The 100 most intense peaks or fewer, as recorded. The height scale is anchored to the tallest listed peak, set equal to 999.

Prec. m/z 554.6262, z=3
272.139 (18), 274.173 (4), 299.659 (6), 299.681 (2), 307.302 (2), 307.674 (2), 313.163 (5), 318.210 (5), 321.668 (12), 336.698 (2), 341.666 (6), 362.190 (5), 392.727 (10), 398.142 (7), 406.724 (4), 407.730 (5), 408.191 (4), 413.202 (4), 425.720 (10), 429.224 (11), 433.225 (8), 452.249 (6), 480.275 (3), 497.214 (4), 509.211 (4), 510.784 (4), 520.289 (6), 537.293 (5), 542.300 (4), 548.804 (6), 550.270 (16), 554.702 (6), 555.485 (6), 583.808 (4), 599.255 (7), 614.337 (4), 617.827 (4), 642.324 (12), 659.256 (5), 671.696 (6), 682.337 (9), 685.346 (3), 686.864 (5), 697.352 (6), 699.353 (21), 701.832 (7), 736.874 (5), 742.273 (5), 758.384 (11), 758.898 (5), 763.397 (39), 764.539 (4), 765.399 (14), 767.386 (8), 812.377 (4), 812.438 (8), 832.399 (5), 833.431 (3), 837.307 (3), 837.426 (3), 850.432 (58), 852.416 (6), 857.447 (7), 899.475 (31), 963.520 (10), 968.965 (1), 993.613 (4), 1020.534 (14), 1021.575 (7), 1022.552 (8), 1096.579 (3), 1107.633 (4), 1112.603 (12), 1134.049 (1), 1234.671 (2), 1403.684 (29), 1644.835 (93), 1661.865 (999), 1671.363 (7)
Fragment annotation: 763.397 -> y5 | 850.432 -> y6 +S | 425.720 -> y6 2+ | 963.520 -> y7 +L | 1020.534 -> y8 +G | 767.386 -> y12 2+ | 429.224 -> b3 +KYH | 272.139 -> b4 2+ +N | 642.324 -> b5 +V | 321.668 -> b5 2+ | 699.353 -> b6 +G | 812.438 -> b7 +L | 406.724 -> b7 2+ | 899.475 -> b8 +S | 701.832 -> b11 2+ +K[hydroxyisobutyryl]C[Carbamidomethyl]E | 758.384 -> b12 2+ +I | 313.163 -> b5-NH3 2+ | 682.337 -> b6-NH3 | 341.666 -> b6-NH3 2+ | 1096.579 -> b9-NH3 | 614.337 -> a5 | 1661.865 -> precursor
ID: KYHNVGLSK[hydroxyisobutyryl]C[Carbamidomethyl]EIK, 85% or something unlisted, 15%
Elemental formula: C73H120N20O22S
Monoisotopic mass: 1660.8607 Da
Error: -2.3 ppm
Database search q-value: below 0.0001
Measured neutral mass: 1660.857 Da

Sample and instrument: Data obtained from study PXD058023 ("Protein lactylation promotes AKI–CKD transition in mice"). Species of origin: Mus musculus. Experimental condition: material: kidney. Digested with trypsin. The spectra were recorded on timsTOF Pro. Peaks come from MaxQuant's processed lists, in which most multiply charged fragments are given as 1+.